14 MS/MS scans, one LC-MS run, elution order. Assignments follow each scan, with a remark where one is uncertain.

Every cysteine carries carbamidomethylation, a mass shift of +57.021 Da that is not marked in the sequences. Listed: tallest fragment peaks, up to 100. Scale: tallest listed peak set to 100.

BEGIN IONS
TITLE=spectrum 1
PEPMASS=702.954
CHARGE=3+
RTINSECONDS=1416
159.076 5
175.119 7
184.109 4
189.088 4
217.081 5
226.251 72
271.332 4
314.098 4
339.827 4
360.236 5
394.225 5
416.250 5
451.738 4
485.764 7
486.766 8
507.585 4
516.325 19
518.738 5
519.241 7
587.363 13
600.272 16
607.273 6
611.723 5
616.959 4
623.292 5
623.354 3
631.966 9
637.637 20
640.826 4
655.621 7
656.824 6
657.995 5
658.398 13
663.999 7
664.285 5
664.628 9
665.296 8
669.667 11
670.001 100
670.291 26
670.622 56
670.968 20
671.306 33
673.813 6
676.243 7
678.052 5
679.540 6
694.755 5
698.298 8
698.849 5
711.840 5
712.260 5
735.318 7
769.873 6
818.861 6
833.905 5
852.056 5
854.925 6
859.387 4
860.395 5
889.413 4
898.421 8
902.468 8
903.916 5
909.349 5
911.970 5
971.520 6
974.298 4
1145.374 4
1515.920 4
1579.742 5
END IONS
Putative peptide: SGRTS[Phospho]EPNS[Phospho]EDEAAGVGKR
Assignment confidence: about even
Other possibilities: S[Phospho]GRTSEPNS[Phospho]EDEAAGVGKR, about even; SGRT[Phospho]SEPNS[Phospho]EDEAAGVGKR, less likely
Peak annotations (top candidate):
175.12	y1
360.24	y3
516.33	y5
587.36	y6
658.40	y7
394.23	y8^2+
902.47	y9
451.74	y9^2+
909.35	b8
600.27	b6-98
611.72	b11-98^2+
676.24	b12-98^2+
670.29	parent-98^3+
670.62	parent-98^3+ isotope

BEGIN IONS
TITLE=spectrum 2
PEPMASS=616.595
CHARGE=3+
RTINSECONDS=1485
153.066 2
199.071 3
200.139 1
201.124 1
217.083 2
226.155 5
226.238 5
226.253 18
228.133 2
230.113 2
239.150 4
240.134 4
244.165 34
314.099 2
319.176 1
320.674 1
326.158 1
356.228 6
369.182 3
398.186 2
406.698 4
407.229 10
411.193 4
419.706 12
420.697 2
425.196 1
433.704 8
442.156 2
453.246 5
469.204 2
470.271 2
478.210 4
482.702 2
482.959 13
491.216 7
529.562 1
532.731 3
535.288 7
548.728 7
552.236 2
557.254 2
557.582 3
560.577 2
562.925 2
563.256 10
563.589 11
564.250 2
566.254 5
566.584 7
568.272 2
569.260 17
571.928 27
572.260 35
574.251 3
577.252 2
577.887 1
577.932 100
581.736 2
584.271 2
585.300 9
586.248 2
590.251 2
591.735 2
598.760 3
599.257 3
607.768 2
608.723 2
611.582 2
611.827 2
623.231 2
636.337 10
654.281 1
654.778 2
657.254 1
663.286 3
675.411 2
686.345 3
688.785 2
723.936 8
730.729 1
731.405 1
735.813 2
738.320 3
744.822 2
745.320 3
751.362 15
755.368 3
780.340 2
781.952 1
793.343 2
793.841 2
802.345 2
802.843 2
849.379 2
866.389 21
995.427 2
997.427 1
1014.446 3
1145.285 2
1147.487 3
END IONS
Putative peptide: KQVNDTS[Phospho]EDDTQYPK
Assignment confidence: highly likely
Chemical formula: C73H115N20O34P
Peak annotations:
244.17	y2
407.23	y3
535.29	y4
636.34	y5
751.36	y6
866.39	y7
433.70	y7^2+
995.43	y8
356.23	b3
470.27	b4
585.30	b5
686.35	b6
657.25	b11^2+
226.16	y2-18
532.73	y9-98^2+
623.23	y10-18^2+
239.15	b2-18
240.13	b2-17
453.25	b4-17
568.27	b5-17
755.37	b7-98
802.35	b14-98^2+
802.84	b14-98^2+ isotope

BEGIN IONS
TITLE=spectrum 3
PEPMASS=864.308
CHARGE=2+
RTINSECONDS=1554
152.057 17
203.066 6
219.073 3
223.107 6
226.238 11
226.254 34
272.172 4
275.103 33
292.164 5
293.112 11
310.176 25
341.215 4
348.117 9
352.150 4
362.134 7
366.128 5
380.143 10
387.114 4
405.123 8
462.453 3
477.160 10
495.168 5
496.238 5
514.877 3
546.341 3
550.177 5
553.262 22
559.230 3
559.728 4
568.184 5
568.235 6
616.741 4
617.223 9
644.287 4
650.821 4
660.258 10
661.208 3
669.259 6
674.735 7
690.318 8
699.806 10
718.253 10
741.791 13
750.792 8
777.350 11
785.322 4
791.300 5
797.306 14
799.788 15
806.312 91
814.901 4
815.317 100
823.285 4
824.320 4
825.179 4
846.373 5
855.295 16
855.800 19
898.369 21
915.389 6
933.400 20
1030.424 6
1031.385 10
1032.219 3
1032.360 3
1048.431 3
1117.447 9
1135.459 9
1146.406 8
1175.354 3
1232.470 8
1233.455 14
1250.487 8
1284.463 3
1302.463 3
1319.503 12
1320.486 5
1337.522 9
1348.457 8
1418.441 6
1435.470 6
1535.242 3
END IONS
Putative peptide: [Acetyl]-SYSDSDSS[Phospho]SHGGEYK
Assignment confidence: more likely than not
Other possibilities: [Acetyl]-SYSDSDS[Phospho]SSHGGEYK, less likely
Peak annotations (top candidate):
310.18	y2
496.24	y4
553.26	y5
690.32	y6
777.35	y7
1031.39	y9
1146.41	y10
1233.46	y11
617.22	y11^2+
1348.46	y12
674.74	y12^2+
718.25	y13^2+
799.79	y14^2+
293.11	b2
380.14	b3
495.17	b4
1175.35	b10
1418.44	b13
292.16	y2-18
846.37	y8-98
933.40	y9-98
1048.43	y10-98
1135.46	y11-98
568.24	y11-98^2+
1250.49	y12-98
1337.52	y13-98
669.26	y13-98^2+
750.79	y14-98^2+
275.10	b2-18
362.13	b3-18
477.16	b4-18
352.15	a3
815.32	parent-98^2+
855.30	parent-18^2+
855.80	parent-17^2+
203.07	int. SD
348.12	int. YSD-18
366.13	int. YSD
405.12	int. SDSD

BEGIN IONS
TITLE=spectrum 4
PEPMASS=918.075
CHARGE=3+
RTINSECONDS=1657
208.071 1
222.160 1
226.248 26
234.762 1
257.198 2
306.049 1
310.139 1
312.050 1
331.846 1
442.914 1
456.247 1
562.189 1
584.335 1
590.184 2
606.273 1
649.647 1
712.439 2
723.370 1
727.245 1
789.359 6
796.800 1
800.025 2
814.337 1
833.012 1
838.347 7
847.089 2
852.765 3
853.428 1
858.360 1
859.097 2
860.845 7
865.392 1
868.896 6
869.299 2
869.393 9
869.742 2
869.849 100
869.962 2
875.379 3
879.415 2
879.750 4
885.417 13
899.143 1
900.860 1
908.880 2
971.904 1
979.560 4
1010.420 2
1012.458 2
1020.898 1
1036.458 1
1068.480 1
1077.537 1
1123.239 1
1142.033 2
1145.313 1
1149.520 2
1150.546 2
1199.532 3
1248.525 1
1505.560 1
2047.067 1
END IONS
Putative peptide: KKPTEKPST[Phospho]PPS[Phospho]EEVVHDEDSQK
Assignment confidence: about even
Other possibilities: KKPTEKPS[Phospho]TPPS[Phospho]EEVVHDEDSQK, less likely
Peak annotations (top candidate):
606.27	y5
858.36	y7
838.35	y14^2+
1020.90	y17^2+
1248.53	y21^2+
875.38	y22^3+
257.20	b2
712.44	b6
1077.54	b9
789.36	y14-98^2+
971.90	y17-98^2+
1199.53	y21-98^2+
979.56	b9-98
885.42	parent-98^3+

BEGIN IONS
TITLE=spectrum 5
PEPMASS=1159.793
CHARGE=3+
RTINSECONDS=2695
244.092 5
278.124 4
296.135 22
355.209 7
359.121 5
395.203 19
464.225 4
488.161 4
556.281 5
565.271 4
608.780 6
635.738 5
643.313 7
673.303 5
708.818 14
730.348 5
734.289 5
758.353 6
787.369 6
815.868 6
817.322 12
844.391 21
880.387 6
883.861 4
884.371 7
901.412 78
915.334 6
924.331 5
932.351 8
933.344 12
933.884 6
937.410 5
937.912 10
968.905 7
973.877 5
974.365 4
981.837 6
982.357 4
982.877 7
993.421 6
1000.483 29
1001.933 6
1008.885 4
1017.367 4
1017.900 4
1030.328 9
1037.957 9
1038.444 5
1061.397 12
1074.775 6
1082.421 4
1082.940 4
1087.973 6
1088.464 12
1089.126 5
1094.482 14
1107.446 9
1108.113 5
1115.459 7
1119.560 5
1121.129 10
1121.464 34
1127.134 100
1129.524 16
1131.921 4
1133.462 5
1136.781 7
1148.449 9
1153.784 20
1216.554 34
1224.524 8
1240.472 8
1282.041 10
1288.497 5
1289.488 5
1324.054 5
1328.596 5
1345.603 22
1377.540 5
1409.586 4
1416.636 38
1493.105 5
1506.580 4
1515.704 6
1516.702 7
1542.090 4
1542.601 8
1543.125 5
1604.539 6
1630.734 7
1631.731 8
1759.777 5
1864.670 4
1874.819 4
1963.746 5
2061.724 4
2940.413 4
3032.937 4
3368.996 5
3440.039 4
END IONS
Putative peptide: ASHVS[Phospho]TAT[Phospho]DEGSTAENEDVAESEVGGGSSSNHAK
Assignment confidence: more likely than not
Other possibilities: ASHVS[Phospho]T[Phospho]ATDEGSTAENEDVAESEVGGGSSSNHAK, less likely; ASHVST[Phospho]AT[Phospho]DEGSTAENEDVAESEVGGGSSSNHAK, less likely
Peak annotations (top candidate):
355.21	y3
556.28	y5
643.31	y6
730.35	y7
787.37	y8
844.39	y9
901.41	y10
1000.48	y11
1129.52	y12
565.27	y12^2+
1216.55	y13
608.78	y13^2+
1345.60	y14
673.30	y14^2+
1416.64	y15
708.82	y15^2+
1515.70	y16
758.35	y16^2+
1630.73	y17
815.87	y17^2+
1759.78	y18
880.39	y18^2+
937.41	y19^2+
1001.93	y20^2+
1087.97	y22^2+
1224.52	y25^2+
1282.04	y26^2+
1542.09	y30^2+
296.14	b3
395.20	b4
734.29	b7
1030.33	b9
1604.54	b15
924.33	b17^2+
981.84	b18^2+
2061.72	b19
993.42	y20-17^2+
1409.59	y29-98^2+
1493.11	y30-98^2+
278.12	b3-18
464.23	b5-98
817.32	b8-98
932.35	b9-98
1061.40	b10-98
1377.54	b14-98
1506.58	b15-98
1864.67	b18-98
1963.75	b19-98
1017.90	b20-98^2+
1082.42	b21-98^2+
1127.13	parent-98^3+
1153.78	parent-18^3+
244.09	int. EN
359.12	int. NED
488.16	int. ENED
937.91	y19^2+ isotope
1516.70	y16 isotope
1542.60	y30^2+ isotope
1631.73	y17 isotope

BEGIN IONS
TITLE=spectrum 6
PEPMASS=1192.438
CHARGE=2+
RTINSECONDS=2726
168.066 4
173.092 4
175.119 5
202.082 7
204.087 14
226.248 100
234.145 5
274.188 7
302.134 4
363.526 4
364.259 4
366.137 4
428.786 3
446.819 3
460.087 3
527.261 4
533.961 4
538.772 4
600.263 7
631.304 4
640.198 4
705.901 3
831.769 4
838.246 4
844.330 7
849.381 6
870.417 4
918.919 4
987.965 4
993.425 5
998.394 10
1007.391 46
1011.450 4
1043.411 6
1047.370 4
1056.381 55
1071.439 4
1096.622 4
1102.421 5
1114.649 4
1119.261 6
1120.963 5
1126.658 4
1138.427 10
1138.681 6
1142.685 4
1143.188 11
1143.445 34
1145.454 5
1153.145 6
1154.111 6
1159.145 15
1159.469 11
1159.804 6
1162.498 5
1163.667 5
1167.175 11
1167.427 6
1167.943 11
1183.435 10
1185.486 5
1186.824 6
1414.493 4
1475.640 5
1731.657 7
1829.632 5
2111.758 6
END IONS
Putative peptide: SGGAPGGAGGESS[Phospho]TEEEDESHDEL
Assignment confidence: less likely
Other possibilities: SGGAPGGAGGES[Phospho]STEEEDESHDEL, less likely; SGGAPGGAGGESST[Phospho]EEEDESHDEL, less likely
Peak annotations (top candidate):
600.26	y5
844.33	y7
1102.42	y9
1829.63	y16
2111.76	y20
1056.38	y20^2+
202.08	b3
1731.66	y16-98
1007.39	y20-98^2+
1047.37	y20-18^2+
1143.45	parent-98^2+
1183.44	parent-18^2+

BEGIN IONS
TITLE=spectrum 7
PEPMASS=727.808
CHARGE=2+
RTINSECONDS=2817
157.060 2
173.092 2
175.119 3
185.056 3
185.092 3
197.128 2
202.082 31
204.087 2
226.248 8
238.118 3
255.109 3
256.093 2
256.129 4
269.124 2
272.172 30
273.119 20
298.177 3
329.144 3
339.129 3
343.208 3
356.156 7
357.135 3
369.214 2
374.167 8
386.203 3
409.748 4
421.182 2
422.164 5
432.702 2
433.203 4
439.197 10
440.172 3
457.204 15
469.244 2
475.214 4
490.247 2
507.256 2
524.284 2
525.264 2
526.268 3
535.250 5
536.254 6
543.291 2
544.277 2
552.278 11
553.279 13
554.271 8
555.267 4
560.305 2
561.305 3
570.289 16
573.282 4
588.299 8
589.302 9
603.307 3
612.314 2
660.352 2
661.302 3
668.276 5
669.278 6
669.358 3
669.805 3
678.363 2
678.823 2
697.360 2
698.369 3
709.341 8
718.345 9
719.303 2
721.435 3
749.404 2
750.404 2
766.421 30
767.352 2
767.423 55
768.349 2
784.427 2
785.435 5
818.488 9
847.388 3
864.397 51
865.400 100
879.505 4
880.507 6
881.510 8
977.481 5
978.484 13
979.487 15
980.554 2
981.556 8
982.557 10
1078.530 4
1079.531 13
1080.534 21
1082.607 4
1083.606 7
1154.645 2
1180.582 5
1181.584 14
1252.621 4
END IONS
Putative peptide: QS[Phospho]SSS[Phospho]PPPALAPR
Assignment confidence: less likely
Other possibilities: QSSS[Phospho]S[Phospho]PPPALAPR, less likely; QSS[Phospho]SS[Phospho]PPPALAPR, less likely; QS[Phospho]SS[Phospho]SPPPALAPR, less likely
Peak annotations (top candidate):
175.12	y1
272.17	y2
343.21	y3
721.44	y7
818.49	y8
409.75	y8^2+
678.82	parent-98^2+

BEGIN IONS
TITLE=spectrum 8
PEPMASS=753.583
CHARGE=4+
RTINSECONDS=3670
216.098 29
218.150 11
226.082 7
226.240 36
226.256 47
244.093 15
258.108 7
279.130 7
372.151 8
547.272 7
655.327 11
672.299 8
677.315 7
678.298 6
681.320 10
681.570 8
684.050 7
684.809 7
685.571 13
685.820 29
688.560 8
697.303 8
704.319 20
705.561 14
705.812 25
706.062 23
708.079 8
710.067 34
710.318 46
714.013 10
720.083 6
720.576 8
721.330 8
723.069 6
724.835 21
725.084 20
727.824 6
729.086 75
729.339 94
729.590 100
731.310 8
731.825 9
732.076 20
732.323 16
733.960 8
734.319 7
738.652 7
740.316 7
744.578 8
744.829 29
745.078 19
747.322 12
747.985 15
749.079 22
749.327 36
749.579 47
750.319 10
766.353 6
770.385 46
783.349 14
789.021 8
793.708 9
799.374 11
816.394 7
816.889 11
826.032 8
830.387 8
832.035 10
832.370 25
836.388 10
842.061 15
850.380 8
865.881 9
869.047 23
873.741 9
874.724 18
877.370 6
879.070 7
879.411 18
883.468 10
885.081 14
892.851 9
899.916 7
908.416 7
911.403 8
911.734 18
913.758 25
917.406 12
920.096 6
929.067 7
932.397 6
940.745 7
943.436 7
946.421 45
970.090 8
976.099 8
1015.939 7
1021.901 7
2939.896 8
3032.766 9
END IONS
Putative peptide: SSSQQEQHEQIYHQNS[Phospho]HLGSFNFAK
Assignment confidence: less likely
Other possibilities: S[Phospho]SSQQEQHEQIYHQNSHLGSFNFAK, less likely; SS[Phospho]SQQEQHEQIYHQNSHLGSFNFAK, less likely; SSS[Phospho]QQEQHEQIYHQNSHLGSFNFAK, less likely
Peak annotations (top candidate):
218.15	y2
770.39	y7
883.47	y8
789.02	y19^3+
832.04	y20^3+
874.72	y21^3+
917.41	y22^3+
946.42	y23^3+
710.07	y23^4+
731.83	y24^4+
747.99	b18^3+
816.39	y14-98^2+
244.09	b3-18
372.15	b4-18
1015.94	b17-98^2+
729.09	parent-98^4+
749.08	parent-18^4+
749.33	parent-17^4+
710.32	y23^4+ isotope
729.34	parent-98^4+ isotope
729.59	parent-98^4+ 2nd isotope
732.08	y24^4+ isotope
732.32	y24^4+ 2nd isotope
749.58	parent-17^4+ isotope
816.89	y14-98^2+ isotope
832.37	y20^3+ isotope

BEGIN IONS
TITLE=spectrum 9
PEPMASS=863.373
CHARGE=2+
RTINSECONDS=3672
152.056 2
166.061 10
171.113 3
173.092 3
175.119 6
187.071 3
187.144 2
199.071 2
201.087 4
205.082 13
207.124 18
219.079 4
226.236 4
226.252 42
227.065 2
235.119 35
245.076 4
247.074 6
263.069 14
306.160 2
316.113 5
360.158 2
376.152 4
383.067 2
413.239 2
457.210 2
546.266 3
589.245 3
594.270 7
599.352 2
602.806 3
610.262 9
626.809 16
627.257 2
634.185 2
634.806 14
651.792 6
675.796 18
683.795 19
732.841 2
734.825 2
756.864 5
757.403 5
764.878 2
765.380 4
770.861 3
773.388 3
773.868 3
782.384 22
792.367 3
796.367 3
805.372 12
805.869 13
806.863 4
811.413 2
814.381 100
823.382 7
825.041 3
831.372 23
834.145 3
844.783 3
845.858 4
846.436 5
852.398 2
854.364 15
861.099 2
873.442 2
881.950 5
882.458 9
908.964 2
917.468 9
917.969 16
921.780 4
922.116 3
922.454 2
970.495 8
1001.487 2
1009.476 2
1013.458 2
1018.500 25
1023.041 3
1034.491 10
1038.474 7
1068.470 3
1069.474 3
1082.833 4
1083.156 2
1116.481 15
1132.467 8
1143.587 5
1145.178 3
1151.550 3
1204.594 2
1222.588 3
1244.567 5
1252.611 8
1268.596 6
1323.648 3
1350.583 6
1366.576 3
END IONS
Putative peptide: DM[Oxidation]IPHPTS[Phospho]GSTLSMR
Assignment confidence: less likely
Other possibilities: DM[Oxidation]IPHPTSGSTLS[Phospho]MR, less likely; DM[Oxidation]IPHPTSGS[Phospho]TLSMR, less likely; DM[Oxidation]IPHPT[Phospho]SGSTLSMR, less likely
Peak annotations (top candidate):
175.12	y1
306.16	y2
1116.48	y10
1350.58	y12
675.80	y12^2+
263.07	b2
376.15	b3
610.26	b5
1018.50	y10-98
1252.61	y12-98
626.81	y12-98^2+
756.86	y14-98^2+
199.07	b2-64
546.27	b5-64
814.38	parent-98^2+
831.37	parent-64^2+
854.36	parent-18^2+

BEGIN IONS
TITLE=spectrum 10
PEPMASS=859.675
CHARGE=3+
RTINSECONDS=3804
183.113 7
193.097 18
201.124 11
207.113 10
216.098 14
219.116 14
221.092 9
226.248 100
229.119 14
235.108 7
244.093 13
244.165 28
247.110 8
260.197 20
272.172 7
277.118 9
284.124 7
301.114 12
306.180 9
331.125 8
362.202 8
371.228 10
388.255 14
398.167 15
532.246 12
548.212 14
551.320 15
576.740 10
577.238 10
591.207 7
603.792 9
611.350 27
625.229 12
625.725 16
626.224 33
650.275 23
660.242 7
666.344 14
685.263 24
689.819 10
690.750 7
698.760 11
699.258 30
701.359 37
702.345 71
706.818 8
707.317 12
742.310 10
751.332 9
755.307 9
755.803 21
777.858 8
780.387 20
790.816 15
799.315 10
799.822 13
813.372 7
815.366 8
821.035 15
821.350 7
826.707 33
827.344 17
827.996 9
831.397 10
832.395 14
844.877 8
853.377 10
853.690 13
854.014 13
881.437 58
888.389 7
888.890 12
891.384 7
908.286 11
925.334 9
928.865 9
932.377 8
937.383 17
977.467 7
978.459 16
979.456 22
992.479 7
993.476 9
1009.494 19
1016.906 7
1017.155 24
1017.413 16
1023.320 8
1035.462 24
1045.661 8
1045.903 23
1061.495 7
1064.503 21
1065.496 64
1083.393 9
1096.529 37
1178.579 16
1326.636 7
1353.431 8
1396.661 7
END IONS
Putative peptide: GYNS[Phospho]GSFDDSAGDQSQTNDYQLK
Assignment confidence: about even
Other possibilities: GYNSGS[Phospho]FDDSAGDQSQTNDYQLK, about even
Peak annotations (top candidate):
260.20	y2
388.26	y3
551.32	y4
666.34	y5
780.39	y6
881.44	y7
1009.49	y8
1096.53	y9
777.86	y14^2+
221.09	b2
908.29	b8
1023.32	b9
1353.43	b13
371.23	y3-17
992.48	y8-17
603.79	y10-18^2+
689.82	y12-18^2+
548.21	b6-98
925.33	b9-98
1083.39	b11-98
193.10	a2
216.10	int. SAG
244.09	int. AGD
301.11	int. GDQ
331.13	int. DQS
993.48	y8-17 isotope

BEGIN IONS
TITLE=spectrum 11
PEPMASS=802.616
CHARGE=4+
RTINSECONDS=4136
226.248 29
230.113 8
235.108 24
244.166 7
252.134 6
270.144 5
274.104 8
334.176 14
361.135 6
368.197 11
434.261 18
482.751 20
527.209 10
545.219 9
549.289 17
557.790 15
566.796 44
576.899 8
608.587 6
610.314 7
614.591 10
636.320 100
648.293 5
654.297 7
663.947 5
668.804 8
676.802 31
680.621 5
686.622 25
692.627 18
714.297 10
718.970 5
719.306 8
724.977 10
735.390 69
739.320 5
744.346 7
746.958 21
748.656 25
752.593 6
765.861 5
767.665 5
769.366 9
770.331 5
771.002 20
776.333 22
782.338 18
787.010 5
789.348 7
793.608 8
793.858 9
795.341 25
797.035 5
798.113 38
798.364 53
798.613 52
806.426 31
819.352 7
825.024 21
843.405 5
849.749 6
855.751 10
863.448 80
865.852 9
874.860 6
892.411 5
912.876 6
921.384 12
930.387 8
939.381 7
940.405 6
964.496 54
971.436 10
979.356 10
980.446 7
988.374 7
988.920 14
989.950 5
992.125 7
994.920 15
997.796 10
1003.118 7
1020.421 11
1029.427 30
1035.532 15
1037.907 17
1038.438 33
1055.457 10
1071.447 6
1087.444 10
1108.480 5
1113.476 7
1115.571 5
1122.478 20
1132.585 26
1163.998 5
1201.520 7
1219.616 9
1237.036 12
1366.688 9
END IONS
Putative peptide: TDGSTTPAY[Phospho]AHGQHHSIFSPATGAVSDSSLK
Assignment confidence: about even
Other possibilities: TDGSTT[Phospho]PAYAHGQHHSIFSPATGAVSDSSLK, less likely; TDGSTTPAYAHGQHHS[Phospho]IFSPATGAVSDSSLK, less likely
Peak annotations (top candidate):
434.26	y4
549.29	y5
636.32	y6
735.39	y7
368.20	y7^2+
806.43	y8
863.45	y9
964.50	y10
482.75	y10^2+
1035.53	y11
1132.59	y12
566.80	y12^2+
1219.62	y13
610.31	y13^2+
1366.69	y14
997.80	y29^3+
274.10	b3
361.14	b4
576.90	b16^3+
921.38	b17^2+
614.59	b17^3+
994.92	b18^2+
1038.44	b19^2+
692.63	b19^3+
724.98	b20^3+
1122.48	b21^2+
748.66	b21^3+
782.34	b22^3+
1201.52	b23^2+
1237.04	b24^2+
825.02	b24^3+
557.79	y12-18^2+
545.22	b6-18
912.88	b17-17^2+
1029.43	b19-18^2+
1113.48	b21-18^2+
1164.00	b22-18^2+
798.11	parent-18^4+
798.36	parent-17^4+
230.11	int. ATG
235.11	int. FS
252.13	int. TPA-18
270.14	int. TPA
798.61	parent-17^4+ isotope

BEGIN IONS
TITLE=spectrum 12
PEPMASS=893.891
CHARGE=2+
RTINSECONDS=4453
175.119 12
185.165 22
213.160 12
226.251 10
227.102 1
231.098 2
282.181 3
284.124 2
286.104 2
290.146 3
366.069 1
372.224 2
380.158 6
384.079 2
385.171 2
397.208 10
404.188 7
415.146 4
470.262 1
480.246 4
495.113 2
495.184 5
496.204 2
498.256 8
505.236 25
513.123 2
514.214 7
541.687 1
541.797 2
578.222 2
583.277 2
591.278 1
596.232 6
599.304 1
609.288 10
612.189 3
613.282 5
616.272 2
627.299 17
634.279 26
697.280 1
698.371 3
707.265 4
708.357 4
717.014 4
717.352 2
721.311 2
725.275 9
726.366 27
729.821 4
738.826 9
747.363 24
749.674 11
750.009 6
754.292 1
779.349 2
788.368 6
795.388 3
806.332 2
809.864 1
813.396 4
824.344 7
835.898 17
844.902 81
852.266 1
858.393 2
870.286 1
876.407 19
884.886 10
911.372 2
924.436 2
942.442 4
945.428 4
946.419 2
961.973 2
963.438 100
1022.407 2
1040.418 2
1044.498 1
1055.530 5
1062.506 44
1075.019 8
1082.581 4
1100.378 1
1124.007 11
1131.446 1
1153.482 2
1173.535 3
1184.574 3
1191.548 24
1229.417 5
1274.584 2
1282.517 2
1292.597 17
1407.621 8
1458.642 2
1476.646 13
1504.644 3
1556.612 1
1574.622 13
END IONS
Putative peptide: LVS[Phospho]DTEVSELETNDR
Assignment confidence: almost certain
Chemical formula: C69H116N19O34P
Peak annotations:
175.12	y1
290.15	y2
404.19	y3
505.24	y4
634.28	y5
747.36	y6
876.41	y7
963.44	y8
1062.51	y9
1191.55	y10
1292.60	y11
1407.62	y12
1574.62	y13
213.16	b2
380.16	b3
495.18	b4
596.23	b5
725.28	b6
824.34	b7
911.37	b8
1040.42	b9
616.27	y5-18
858.39	y7-18
945.43	y8-18
946.42	y8-17
1044.50	y9-18
1173.54	y10-18
1274.58	y11-18
1476.65	y13-98
1556.61	y13-18
738.83	y13-98^2+
282.18	b3-98
397.21	b4-98
498.26	b5-98
578.22	b5-18
627.30	b6-98
707.27	b6-18
726.37	b7-98
806.33	b7-18
813.40	b8-98
942.44	b9-98
1022.41	b9-18
1055.53	b10-98
1184.57	b11-98
185.17	a2
697.28	a6
844.90	parent-98^2+
884.89	parent-18^2+
231.10	int. TE
366.07	int. S[Phospho]DT-18
384.08	int. S[Phospho]DT
513.12	int. S[Phospho]DTE

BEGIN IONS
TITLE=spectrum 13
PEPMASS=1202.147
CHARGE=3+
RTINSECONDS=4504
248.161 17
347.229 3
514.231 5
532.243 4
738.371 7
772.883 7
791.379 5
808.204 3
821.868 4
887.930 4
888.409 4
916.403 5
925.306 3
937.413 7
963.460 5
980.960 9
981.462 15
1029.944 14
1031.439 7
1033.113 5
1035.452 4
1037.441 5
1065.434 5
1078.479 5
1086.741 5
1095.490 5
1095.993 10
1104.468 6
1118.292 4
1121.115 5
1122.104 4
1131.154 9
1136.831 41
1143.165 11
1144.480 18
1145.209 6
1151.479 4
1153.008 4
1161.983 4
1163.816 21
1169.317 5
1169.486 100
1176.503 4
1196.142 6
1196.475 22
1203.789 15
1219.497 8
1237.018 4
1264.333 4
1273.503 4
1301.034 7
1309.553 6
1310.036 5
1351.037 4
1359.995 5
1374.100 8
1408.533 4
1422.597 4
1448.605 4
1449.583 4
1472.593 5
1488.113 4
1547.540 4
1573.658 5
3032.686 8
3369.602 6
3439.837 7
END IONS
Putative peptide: ALESMMKDES[Phospho]DGGDGETES[Phospho]QRLDEEEQTVTK
Assignment confidence: almost certain
Chemical formula: C136H224N38O68P2S2
Peak annotations:
248.16	y2
347.23	y3
963.46	y8
738.37	y12^2+
821.87	y13^2+
1029.94	y17^2+
1144.48	y20^2+
532.24	b5
791.38	b7
1035.45	b9
772.88	y13-98^2+
887.93	y15-98^2+
980.96	y17-98^2+
1095.49	y20-98^2+
1153.01	y21-98^2+
1301.03	y23-98^2+
1422.60	y25-98^2+
1488.11	y26-98^2+
514.23	b5-18
1104.47	b10-98
1219.50	b11-98
1169.49	parent-98^3+
1196.14	parent-18^3+
1196.48	parent-17^3+
981.46	y17-98^2+ isotope
1095.99	y20-98^2+ isotope

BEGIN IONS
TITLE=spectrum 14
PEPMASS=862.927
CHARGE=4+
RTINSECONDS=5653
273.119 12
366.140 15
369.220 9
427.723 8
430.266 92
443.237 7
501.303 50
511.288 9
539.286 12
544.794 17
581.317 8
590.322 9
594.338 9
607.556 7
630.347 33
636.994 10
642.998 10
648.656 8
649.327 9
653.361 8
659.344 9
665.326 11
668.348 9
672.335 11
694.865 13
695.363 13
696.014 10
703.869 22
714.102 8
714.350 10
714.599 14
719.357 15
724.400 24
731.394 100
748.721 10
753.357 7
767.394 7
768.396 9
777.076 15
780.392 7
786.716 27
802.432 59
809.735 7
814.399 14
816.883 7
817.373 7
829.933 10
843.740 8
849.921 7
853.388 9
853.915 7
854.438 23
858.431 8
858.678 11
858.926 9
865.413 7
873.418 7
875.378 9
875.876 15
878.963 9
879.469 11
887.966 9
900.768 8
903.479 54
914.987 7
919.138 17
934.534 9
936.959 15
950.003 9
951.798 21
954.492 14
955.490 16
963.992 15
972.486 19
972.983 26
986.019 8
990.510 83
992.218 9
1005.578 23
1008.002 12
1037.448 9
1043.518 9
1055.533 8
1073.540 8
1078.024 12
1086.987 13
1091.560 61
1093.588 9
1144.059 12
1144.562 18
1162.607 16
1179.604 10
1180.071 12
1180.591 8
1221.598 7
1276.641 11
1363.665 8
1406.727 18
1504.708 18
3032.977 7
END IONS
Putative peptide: GKPLEQAPLAS[Phospho]SSSAPSLAAAASNATSTATEAPSVK
Assignment confidence: about even
Other possibilities: GKPLEQAPLASS[Phospho]SSAPSLAAAASNATSTATEAPSVK, less likely; GKPLEQAPLASSS[Phospho]SAPSLAAAASNATSTATEAPSVK, less likely; GKPLEQAPLASSSS[Phospho]APSLAAAASNATSTATEAPSVK, less likely
Peak annotations (top candidate):
430.27	y4
501.30	y5
630.35	y6
731.39	y7
802.43	y8
903.48	y9
990.51	y10
1091.56	y11
1162.61	y12
1276.64	y13
1363.67	y14
653.36	b6
724.40	b7
934.53	b9
1005.58	b10
1504.71	b15
936.96	b19^2+
972.49	b20^2+
1008.00	b21^2+
1043.52	b22^2+
1144.06	b24^2+
443.24	y9-18^2+
1073.54	y11-18
963.99	y21-18^2+
581.32	b12-98^2+
668.35	b14-98^2+
1406.73	b15-98
703.87	b15-98^2+
887.97	b19-98^2+
1078.02	b23-18^2+
858.43	parent-18^4+
858.68	parent-17^4+
273.12	int. ASN
511.29	int. PSLAAA
539.29	int. PLEQA
858.93	parent-17^4+ isotope
972.98	b20^2+ isotope
1144.56	b24^2+ isotope

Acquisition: The sample is from Arabidopsis thaliana. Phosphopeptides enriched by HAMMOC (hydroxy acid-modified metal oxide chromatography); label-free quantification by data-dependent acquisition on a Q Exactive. Sample conditions: strain: Col-0; genotype: wild type; material: root; treatment: abscisic acid (ABA); dose: 50 µM; time: 0 min; extract: phosphopeptide enrichment (HAMMOC). Proteins were proteolysed with trypsin. MS instrument: Q Exactive | fragmentation: HCD.